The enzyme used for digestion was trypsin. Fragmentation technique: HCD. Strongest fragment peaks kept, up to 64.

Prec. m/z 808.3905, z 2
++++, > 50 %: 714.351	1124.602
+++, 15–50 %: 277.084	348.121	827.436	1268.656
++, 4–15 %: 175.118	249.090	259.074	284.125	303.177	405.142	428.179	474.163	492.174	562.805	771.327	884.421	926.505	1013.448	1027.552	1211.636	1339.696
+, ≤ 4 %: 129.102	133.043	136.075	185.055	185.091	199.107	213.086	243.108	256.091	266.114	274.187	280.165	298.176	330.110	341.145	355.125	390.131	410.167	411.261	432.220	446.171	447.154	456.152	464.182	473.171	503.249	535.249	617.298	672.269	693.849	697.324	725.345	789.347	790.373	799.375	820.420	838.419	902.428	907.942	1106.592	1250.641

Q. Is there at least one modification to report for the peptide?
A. Yes. Present: oxidation on M1.

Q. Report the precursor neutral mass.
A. The value is 1614.766 Da, the product of (m/z − 1.00728) and 2.

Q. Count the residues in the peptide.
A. 16 residues in total.

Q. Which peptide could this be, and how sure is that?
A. M[Oxidation]EAGSPTVIPNAEGAR
Probability correct: 0.99
Lower-ranked matches: -

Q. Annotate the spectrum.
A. 1124.602 (y11), 714.351 (y7), 827.436 (y8), 277.084 (b2), 1268.656 (y13), 348.121 (b3), 474.163 (b5-H2O), 1339.696 (y14), 1211.636 (y12), 492.174 (b5), 926.505 (y9), 259.074 (b2-H2O), 1027.552 (y10), 249.090 (a2), 303.177 (y3), 562.805 (y11^2+), 175.118 (y1), 428.179 (b5-CH4SO), 771.327 (b8-H2O), 284.125 (b3-CH4SO), 884.421 (b9-H2O), 405.142 (b4), 298.176 (internal PTV), 789.347 (b8), 1250.641 (y13-H2O), 213.086 (b2-CH4SO), 1106.592 (y11-H2O), 902.428 (b9), 432.220 (y4), 341.145 (b4-CH4SO), 464.182 (a5), 330.110 (b3-H2O), 725.345 (b8-CH4SO), 411.261 (internal PTVI), 697.324 (y7-NH3), 617.298 (y6), 280.165 (internal PTV-H2O), 672.269 (b7-H2O), 185.091 (internal SP), 199.107 (internal PT)

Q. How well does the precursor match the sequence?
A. Error -0.4 ppm vs. calculated m/z 808.3909.

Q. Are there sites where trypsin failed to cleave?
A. Missed sites: 0.